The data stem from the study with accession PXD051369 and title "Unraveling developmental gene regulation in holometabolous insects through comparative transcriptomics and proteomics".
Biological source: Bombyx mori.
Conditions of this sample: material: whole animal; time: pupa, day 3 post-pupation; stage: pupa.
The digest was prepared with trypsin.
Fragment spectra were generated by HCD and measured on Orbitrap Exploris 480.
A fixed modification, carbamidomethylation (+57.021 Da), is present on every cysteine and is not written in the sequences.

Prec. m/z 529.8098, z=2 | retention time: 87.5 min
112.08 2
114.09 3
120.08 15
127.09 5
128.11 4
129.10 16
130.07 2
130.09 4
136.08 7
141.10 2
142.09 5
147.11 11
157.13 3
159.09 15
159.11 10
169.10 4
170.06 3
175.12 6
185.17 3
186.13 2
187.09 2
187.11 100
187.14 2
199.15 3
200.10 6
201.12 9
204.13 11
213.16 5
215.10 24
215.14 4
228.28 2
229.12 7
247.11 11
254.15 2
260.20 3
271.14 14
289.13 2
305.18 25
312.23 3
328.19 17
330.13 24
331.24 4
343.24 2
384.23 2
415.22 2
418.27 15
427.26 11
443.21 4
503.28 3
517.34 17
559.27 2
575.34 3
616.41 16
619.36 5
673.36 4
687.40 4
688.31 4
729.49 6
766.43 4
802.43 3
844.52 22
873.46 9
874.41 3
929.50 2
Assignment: DVDLVVITGK
ID confidence: 99%
Modifications: none | Molecular formula: C47H83N11O16 | Calculated monoisotopic mass: 1057.6019 Da | Error: +2.9 ppm | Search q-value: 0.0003 | Measured neutral mass: 1057.605 Da | Order not fixed by the main ion series: D1-V2
Assignments: 129.10: y1-H2O; 130.09: y1-NH3; 147.11: y1; 185.17: internal LV-CO; 186.13: y2-H2O; 187.11: a2; 187.14: internal IT-CO; 199.15: internal VV; 201.12: internal DL-CO; 204.13: y2; 213.16: internal LV; 215.10: b2; 215.14: internal IT; 229.12: internal DL; 305.18: y3; 312.23: internal LVV; 328.19: internal VDL; 330.13: b3; 415.22: a4; 418.27: y4; 427.26: internal VDLV; 443.21: b4; 517.34: y5; 616.41: y6; 729.49: y7; 844.52: y8